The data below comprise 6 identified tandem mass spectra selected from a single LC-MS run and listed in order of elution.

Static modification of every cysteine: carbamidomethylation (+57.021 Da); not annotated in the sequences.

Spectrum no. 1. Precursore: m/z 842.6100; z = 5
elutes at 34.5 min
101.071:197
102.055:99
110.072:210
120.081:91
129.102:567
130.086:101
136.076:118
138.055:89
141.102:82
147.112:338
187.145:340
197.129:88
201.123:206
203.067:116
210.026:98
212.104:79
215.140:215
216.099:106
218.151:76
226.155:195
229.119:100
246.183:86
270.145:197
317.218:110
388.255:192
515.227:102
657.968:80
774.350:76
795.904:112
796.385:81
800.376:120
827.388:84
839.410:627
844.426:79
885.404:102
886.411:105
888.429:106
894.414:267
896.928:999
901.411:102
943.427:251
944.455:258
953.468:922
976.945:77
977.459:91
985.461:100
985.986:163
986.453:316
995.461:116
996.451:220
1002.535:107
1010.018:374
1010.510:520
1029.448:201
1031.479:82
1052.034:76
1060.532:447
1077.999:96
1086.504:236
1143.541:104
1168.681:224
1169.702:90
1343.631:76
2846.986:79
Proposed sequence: SDPKQEESQISGKEEETSVTILDSSEEDKEKEEVAAVK as its M+1 isotope, probability 90%
Modifications: none
Chemical formula: C174H287N45O75
Intensity explained: 69%
Protein match: Sperm surface protein Sp17 (SPA17, Q15506)
Annotation: 896.93 = y16^2+; 953.47 = y17^2+; 839.41 = y15^2+; 129.10 = y1-H2O; 1060.53 = y19^2+; 1010.02 = y18^2+; 187.15 = TI-CO internal; 147.11 = y1; 986.45 = b18-H2O^2+; 944.46 = y17-H2O^2+; 943.43 = b17-NH3^2+; 1086.50 = b20-H2O^2+; 215.14 = TI internal; 201.12 = IS internal; 1029.45 = b9; 101.07 = imm(Q); 226.16 = PK internal; 388.26 = y4; 995.46 = b18^2+; 203.07 = b2; 795.90 = y14^2+; 317.22 = y3; 1002.54 = y9; 888.43 = y16-NH3^2+; 216.10 = SQ internal; 1143.54 = b21-NH3^2+; 515.23 = b9^2+; 901.41 = b16^2+; 130.09 = y1-NH3; 229.12 = LD internal; 102.06 = imm(E); 197.13 = TI-H2O internal; 246.18 = y2; 1052.03 = y19-NH3^2+

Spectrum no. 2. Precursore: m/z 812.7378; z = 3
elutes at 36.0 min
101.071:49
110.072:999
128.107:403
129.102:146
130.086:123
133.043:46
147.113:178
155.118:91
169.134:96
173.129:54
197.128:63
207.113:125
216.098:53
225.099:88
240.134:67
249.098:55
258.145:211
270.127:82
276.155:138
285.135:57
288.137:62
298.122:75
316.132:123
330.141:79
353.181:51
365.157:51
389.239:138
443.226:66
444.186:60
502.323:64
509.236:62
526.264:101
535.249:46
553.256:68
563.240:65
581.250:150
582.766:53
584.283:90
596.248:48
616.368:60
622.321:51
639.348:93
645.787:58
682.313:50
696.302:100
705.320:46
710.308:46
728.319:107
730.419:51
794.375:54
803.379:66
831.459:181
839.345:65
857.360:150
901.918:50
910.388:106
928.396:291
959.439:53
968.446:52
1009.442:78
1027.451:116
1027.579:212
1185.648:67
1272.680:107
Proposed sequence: [Acetyl]-LCQHFEAVHSGTPVTNNLLEK, probability 99%
Modifications: acetylation on the N-terminus
Chemical formula: C106H166N30O34S
Intensity explained: 81%
Protein match: Sperm acrosome-associated protein 9 (SPACA9, Q96E40)
Annotation: 110.07 = imm(H); 128.11 = a1; 928.40 = b7; 1027.58 = y9; 258.15 = y2-H2O; 831.46 = y7; 147.11 = y1; 581.25 = b4; 857.36 = b6; 129.10 = y1-H2O; 276.16 = y2; 389.24 = y3; 316.13 = b2; 130.09 = y1-NH3; 1272.68 = y12; 728.32 = b5; 910.39 = b7-H2O; 526.26 = PVTNN internal; 169.13 = PV-CO internal; 639.35 = PVTNNL internal; 225.10 = HS internal; 330.14 = TNN internal; 298.12 = b2-H2O; 553.26 = a4; 1185.65 = y11; 443.23 = TNNL internal; 803.38 = b14^2+; 839.35 = b6-H2O; 563.24 = b4-H2O; 502.32 = y4; 197.13 = PV internal; 288.14 = a2; 616.37 = y5; 444.19 = b3; 645.79 = b11-H2O^2+; 285.14 = HF internal; 794.38 = b14-H2O^2+; 216.10 = TN internal; 582.77 = b9^2+; 959.44 = b17-NH3^2+; 901.92 = b16-H2O^2+; 101.07 = imm(Q); 705.32 = b12^2+; 133.04 = imm(C(cam)); 710.31 = b5-H2O

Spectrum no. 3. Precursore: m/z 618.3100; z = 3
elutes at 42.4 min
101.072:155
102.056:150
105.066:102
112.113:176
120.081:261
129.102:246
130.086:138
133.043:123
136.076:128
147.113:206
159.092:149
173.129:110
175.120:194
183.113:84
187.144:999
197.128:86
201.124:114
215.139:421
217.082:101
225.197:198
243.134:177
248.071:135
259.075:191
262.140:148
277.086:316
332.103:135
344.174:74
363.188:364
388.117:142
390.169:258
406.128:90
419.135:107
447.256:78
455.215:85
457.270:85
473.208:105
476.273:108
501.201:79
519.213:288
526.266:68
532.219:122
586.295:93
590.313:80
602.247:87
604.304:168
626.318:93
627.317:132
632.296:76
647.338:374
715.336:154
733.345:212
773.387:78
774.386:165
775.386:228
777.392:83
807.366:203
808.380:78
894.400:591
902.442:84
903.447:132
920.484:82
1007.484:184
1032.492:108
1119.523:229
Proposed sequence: TILEM[Oxidation]EIISCGNITDK, probability 90%
Modifications: oxidation on M5
Chemical formula: C77H133N19O29S2
Intensity explained: 67%
Protein match: ATP synthase subunit s, mitochondrial (DMAC2L, Q99766)
Annotation: 187.14 = a2; 894.40 = y8; 215.14 = b2; 647.34 = y6; 363.19 = y3; 277.09 = EM[Oxidation] internal; 519.21 = LEM[Oxidation]E internal; 390.17 = LEM[Oxidation] internal; 129.10 = y1-H2O; 733.35 = b6; 147.11 = y1; 807.37 = y7; 259.08 = EM[Oxidation]-H2O internal; 1007.48 = y9; 243.13 = LE internal; 604.30 = b5; 715.34 = b6-H2O; 102.06 = imm(E); 262.14 = y2; 388.12 = EM[Oxidation]E-H2O internal; 130.09 = y1-NH3; 332.10 = CGN internal; 248.07 = SC internal; 133.04 = imm(C(cam)); 201.12 = IS internal; 173.13 = IS-CO internal; 476.27 = y4; 419.14 = SCGN internal; 217.08 = TD internal; 586.30 = b5-H2O; 406.13 = EM[Oxidation]E internal; 197.13 = b2-H2O; 457.27 = b4; 183.11 = IS-H2O internal; 590.31 = y5

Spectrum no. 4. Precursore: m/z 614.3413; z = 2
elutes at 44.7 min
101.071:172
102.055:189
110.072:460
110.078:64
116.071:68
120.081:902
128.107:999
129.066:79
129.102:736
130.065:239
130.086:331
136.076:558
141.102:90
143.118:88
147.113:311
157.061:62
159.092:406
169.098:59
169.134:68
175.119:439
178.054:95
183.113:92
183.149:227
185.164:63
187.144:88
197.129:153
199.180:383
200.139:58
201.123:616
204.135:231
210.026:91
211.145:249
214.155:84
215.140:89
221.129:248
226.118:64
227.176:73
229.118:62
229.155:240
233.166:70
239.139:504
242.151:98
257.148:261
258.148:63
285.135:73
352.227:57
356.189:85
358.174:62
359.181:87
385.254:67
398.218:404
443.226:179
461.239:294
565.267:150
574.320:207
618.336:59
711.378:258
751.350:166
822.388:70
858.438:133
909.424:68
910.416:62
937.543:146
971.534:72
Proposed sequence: [Acetyl]-LTLFHIEQGK, probability 99%
Modifications: acetylation on the N-terminus
Chemical formula: C57H90N14O16
Intensity explained: 56%
Protein match: Isoaspartyl peptidase/L-asparaginase (ASRGL1, Q7L266)
Annotation: 128.11 = a1; 120.08 = imm(F); 129.10 = y1-H2O; 239.14 = b2-H2O; 110.07 = imm(H); 398.22 = LFH internal; 130.09 = y1-NH3; 147.11 = y1; 461.24 = y4; 257.15 = b2; 711.38 = y6; 229.16 = a2; 204.14 = y2; 574.32 = y5; 102.06 = imm(E); 443.23 = y4-H2O; 101.07 = imm(Q); 197.13 = TL-H2O internal; 858.44 = y7; 215.14 = TL internal; 187.14 = TL-CO internal; 356.19 = y6^2+; 285.14 = FH internal; 971.53 = y8; 352.23 = b3-H2O

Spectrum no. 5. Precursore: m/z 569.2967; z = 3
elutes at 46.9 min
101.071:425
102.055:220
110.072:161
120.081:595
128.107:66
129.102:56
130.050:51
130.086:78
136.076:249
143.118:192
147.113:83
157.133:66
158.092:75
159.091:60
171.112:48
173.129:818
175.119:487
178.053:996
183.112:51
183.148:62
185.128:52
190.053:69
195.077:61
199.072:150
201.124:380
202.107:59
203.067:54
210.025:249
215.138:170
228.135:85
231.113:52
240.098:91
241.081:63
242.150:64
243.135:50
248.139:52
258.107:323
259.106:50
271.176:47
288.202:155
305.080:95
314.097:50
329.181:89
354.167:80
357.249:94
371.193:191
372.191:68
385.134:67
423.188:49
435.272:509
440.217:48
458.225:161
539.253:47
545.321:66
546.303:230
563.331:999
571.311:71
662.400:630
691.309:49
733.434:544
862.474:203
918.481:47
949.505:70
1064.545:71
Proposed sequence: SLQELAN[Deamidated]SEAVQFLR, probability 99%
Modifications: deamidation on N7
Chemical formula: C74H120N20O26
Intensity explained: 72%
Protein match: Synaptogyrin-4 (SYNGR4, O95473)
Annotation: 563.33 = y4; 173.13 = a2; 662.40 = y5; 120.08 = imm(F); 733.43 = y6; 435.27 = y3; 175.12 = y1; 101.07 = imm(Q); 201.12 = b2; 258.11 = QE internal; 546.30 = y4-NH3; 102.06 = imm(E); 862.47 = y7; 143.12 = AV-CO internal; 371.19 = LQE internal; 215.14 = EL-CO internal; 458.23 = b4; 288.20 = y2; 240.10 = QE-H2O internal; 329.18 = b3; 228.14 = VQ internal; 158.09 = y1-NH3; 571.31 = b5; 1064.55 = y9; 949.51 = y8; 545.32 = y4-H2O; 157.13 = LA-CO internal; 242.15 = LQ internal; 203.07 = N[Deamidated]S internal; 185.13 = LA internal; 183.11 = b2-H2O; 243.14 = EL internal; 440.22 = b4-H2O; 171.11 = AV internal; 271.18 = y2-NH3

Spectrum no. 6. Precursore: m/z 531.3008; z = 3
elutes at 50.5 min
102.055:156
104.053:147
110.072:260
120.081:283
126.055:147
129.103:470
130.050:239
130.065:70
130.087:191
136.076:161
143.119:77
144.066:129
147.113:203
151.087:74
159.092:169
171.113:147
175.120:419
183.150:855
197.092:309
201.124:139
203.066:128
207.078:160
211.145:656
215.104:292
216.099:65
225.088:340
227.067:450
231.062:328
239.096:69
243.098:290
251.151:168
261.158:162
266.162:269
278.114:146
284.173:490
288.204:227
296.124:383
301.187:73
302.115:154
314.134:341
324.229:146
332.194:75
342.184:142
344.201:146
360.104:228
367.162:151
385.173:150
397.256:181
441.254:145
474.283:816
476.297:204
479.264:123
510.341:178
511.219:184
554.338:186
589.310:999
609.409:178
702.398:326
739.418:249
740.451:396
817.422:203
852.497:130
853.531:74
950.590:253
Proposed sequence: [Acetyl]-EAAASGLPLMVIIHK, probability 99%
Modifications: acetylation on the N-terminus
Chemical formula: C72H122N18O20S
Intensity explained: 47%
Protein match: Thioredoxin domain-containing protein 12 (TXNDC12, O95881)
Annotation: 474.28 = y14^3+; 284.17 = y2; 129.10 = y1-H2O; 740.45 = y6; 296.12 = b3-H2O; 314.13 = b3; 225.09 = b2-H2O; 215.10 = a2; 243.10 = b2; 266.16 = y2-H2O; 110.07 = imm(H); 950.59 = y8; 147.11 = y1; 130.09 = y1-NH3; 554.34 = PLMVI internal; 511.22 = b6-H2O; 397.26 = y3; 510.34 = y4; 609.41 = y5; 102.06 = imm(E); 367.16 = b4-H2O; 385.17 = b4; 104.05 = imm(M); 324.23 = LPL internal; 344.20 = LMV internal; 441.25 = PLMV internal; 342.18 = PLM internal; 144.07 = a1; 853.53 = y7; 216.10 = ASG internal

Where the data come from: The sample was sourced from Homo sapiens. Sample details: material: ejaculated spermatozoa. Protein digestion was performed with trypsin. Fragmentation used: HCD.